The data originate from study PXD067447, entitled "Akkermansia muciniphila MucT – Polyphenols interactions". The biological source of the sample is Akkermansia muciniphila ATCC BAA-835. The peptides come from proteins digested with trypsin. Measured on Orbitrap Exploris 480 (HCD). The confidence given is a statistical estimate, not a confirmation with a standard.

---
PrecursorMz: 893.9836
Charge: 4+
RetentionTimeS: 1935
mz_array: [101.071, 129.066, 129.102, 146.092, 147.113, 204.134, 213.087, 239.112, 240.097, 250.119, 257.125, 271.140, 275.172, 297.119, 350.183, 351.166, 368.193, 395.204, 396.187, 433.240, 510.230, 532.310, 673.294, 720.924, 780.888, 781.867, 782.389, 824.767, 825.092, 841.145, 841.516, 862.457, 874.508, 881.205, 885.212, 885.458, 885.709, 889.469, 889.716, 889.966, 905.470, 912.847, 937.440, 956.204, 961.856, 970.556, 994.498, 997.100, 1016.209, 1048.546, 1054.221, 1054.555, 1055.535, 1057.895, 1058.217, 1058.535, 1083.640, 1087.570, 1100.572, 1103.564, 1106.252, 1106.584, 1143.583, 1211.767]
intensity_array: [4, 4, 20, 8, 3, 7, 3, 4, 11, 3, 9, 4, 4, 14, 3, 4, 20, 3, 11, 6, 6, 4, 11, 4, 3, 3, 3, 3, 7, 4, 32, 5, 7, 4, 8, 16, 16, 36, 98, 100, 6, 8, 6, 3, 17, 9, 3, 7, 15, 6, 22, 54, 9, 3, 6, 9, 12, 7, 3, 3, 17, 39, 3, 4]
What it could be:
1) QQGVNYFDTSGNRIPVDLKTQKLEPLVVSAAGK [0.99]
PTMs: none | Calculated monoisotopic mass: 3571.8998 Da | Precursor mass error: +1.5 ppm | Intensity explained: 28% | Backbone bonds with an ion: 12 of 32 | Protein match: Sodium ion-translocating decarboxylase, beta subunit (Amuc_0204, B2UM99) | Protein positions: 198-230
Labelled peaks:
101.071  a1
129.066  int. AG
129.102  y1-H2O
147.113  y1
204.134  y2
239.112  b2-H2O
240.097  b2-NH3
257.125  b2
271.140  int. GVN
275.172  y3
297.119  b3-NH3
395.204  b4-H2O
396.187  b4-NH3
433.240  y5
510.230  b5-NH3
532.310  y6
673.294  b6-NH3
720.924  y14^2
781.867  b14-H2O^2
841.516  y9
874.508  y25^3
912.847  y26^3
937.440  b17-H2O^2
970.556  y10
1058.535  b19-NH3^2
1083.640  y11